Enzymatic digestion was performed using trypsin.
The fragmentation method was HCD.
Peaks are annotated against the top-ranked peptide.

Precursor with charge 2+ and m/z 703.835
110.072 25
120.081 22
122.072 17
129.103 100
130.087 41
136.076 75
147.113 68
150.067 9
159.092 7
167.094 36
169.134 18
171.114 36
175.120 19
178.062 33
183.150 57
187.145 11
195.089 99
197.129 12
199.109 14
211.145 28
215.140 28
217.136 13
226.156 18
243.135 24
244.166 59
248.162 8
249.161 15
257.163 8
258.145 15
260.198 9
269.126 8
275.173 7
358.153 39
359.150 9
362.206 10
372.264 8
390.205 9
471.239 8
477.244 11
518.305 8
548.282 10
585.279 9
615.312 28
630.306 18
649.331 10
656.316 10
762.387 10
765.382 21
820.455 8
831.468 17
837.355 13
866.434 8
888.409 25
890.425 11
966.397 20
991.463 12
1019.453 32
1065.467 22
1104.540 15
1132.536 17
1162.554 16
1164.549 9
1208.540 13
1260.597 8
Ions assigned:
- y1, 175.120
- a2, 215.140
- b2, 243.135
- y4, 477.244
- y11-H2O²⁺, 630.306
- y7, 837.355
- y8, 966.397
- y9, 1065.467
- y11-NH3, 1260.597
Match: ELVVENMDSSQR
Confidence: 90%
Close rivals: none
Modifications: none
Formula: C56H95N17O23S
Matched intensity: 12%
Cleavages seen: 6 of 11
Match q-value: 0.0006
Neutral mass: 1405.655 Da
Stretches of unproven order: E1-L2, N6-D8, S9-Q11